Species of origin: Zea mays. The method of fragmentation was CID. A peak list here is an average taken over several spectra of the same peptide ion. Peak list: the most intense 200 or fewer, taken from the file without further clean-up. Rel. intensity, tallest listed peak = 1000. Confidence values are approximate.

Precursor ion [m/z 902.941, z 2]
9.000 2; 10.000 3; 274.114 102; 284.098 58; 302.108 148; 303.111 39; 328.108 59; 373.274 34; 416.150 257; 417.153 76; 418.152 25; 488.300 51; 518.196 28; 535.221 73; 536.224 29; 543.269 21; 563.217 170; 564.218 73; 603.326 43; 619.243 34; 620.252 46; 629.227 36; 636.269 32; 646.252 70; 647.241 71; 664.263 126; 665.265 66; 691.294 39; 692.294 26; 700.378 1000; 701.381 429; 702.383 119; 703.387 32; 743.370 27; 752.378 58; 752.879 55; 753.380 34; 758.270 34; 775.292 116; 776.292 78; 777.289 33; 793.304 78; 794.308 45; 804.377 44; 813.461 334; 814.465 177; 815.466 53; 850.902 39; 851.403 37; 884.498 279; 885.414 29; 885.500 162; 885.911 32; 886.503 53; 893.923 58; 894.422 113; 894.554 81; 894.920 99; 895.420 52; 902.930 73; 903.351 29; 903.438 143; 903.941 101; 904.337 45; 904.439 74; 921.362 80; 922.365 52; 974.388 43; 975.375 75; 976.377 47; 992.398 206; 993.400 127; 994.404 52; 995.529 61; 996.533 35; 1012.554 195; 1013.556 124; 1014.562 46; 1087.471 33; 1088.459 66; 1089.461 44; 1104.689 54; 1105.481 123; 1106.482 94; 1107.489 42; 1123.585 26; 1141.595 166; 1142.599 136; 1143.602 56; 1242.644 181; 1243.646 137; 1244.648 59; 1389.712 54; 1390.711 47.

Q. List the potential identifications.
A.
  DWNFTEQALPDDLIK - almost certain

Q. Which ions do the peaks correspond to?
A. y3 +LIK (373.274), y4 +D (488.300), y5 +D (603.326), y6 +P (700.378), y7 +L (813.461), y8 +A (884.498), y9 +Q (1012.554), y10 +E (1141.595), y11 +T (1242.644), y12 +F (1389.712), y13^2+ +N (752.378), b2 +DW (302.108), b3 +N (416.150), b4 +F (563.217), b5 +T (664.263), b6 +E (793.304), b7 +Q (921.362), b8 +A (992.398), b9 +L (1105.481), y9-NH3 (995.529), y10-H2O (1123.585), y13-H2O^2+ (743.370), b2-H2O (284.098), b5-H2O (646.252), b5-NH3 (647.241), b6-H2O (775.292), b8-H2O (974.388), b8-NH3 (975.375), b9-H2O (1087.471), b9-NH3 (1088.459), a2 (274.114), a4 (535.221), a5 (636.269), parent-H2O^2+ (893.923), parent-NH3^2+ (894.422), parent^2+ (902.930), internal-PDD (328.108), b2 13C (303.111), b3 13C (417.153), b3 13C2 (418.152), a4 13C (536.224), b4 13C (564.218), b5 13C (665.265), y6 13C (701.381), y6 13C2 (702.383), y6 13C3 (703.387), y13^2+ 13C (752.879), y13^2+ 13C2 (753.380), b6-H2O 13C (776.292), b6-H2O 13C2 (777.289), b6 13C (794.308), y7 13C (814.465), y7 13C2 (815.466), y8 13C (885.500), y8 13C2 (886.503), parent-NH3^2+ 13C (894.920), parent-NH3^2+ 13C2 (895.420), parent^2+ 13C (903.438), parent^2+ 13C2 (903.941), parent^2+ 13C3 (904.439), b7 13C (922.365), b8-NH3 13C (976.377), b8 13C (993.400), b8 13C2 (994.404), y9-NH3 13C (996.533), y9 13C (1013.556), y9 13C2 (1014.562), b9-NH3 13C (1089.461), b9 13C (1106.482), b9 13C2 (1107.489), y10 13C (1142.599), y10 13C2 (1143.602), y11 13C (1243.646), y11 13C2 (1244.648), y12 13C (1390.711)